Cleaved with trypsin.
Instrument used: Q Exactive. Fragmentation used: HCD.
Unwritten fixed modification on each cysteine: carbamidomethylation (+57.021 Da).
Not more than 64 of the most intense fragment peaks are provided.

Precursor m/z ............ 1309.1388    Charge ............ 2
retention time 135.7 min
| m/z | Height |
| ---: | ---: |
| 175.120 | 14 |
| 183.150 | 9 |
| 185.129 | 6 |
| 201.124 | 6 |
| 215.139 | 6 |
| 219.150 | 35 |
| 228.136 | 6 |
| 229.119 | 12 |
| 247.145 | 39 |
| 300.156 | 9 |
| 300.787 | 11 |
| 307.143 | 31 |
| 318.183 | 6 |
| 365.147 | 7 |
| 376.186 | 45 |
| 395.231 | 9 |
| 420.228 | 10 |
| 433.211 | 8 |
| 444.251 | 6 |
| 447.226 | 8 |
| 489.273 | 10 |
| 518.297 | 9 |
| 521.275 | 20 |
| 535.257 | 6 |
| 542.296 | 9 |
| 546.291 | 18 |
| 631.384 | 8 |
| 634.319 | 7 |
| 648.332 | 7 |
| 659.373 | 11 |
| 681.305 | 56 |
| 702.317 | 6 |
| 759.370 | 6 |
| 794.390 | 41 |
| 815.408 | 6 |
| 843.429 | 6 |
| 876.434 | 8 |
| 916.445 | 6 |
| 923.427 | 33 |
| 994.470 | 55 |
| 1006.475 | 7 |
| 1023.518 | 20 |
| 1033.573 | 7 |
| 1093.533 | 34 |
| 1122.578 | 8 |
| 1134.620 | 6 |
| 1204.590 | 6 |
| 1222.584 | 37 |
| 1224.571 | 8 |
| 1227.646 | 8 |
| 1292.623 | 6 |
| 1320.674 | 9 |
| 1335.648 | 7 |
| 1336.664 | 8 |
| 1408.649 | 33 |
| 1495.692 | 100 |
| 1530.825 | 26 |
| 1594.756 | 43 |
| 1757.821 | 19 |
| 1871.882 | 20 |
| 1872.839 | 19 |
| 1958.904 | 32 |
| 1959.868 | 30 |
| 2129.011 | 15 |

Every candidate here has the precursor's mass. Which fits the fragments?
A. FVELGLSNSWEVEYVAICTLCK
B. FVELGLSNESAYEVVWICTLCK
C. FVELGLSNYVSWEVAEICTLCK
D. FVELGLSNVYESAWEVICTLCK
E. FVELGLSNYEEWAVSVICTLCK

C, which is FVELGLSNYVSWEVAEICTLCK. Matched b and y ions stand at 14 for A, 14 for B, 23 for C, 16 for D and 17 for E.

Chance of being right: 99%
What each peak is:
int(LS)	201.124
int(TL)	215.139
a2	219.150
int(VE)	229.119
b2	247.145
int(ELG)	300.156
y2	307.143
int(SNY)	365.147
b3	376.186
y3	420.228
b4	489.273
a5	518.297
y4	521.275
b5	546.291
a6	631.384
b6	659.373
y5	681.305
y6	794.390
b8-NH3	843.429
y7	923.427
y8	994.470
b9-NH3	1006.475
b9	1023.518
y9	1093.533
b10	1122.578
y10-H2O	1204.590
y10	1222.584
y11	1408.649
y12	1495.692
y13	1594.756
y14	1757.821
y15	1871.882
y16	1958.904
y18	2129.011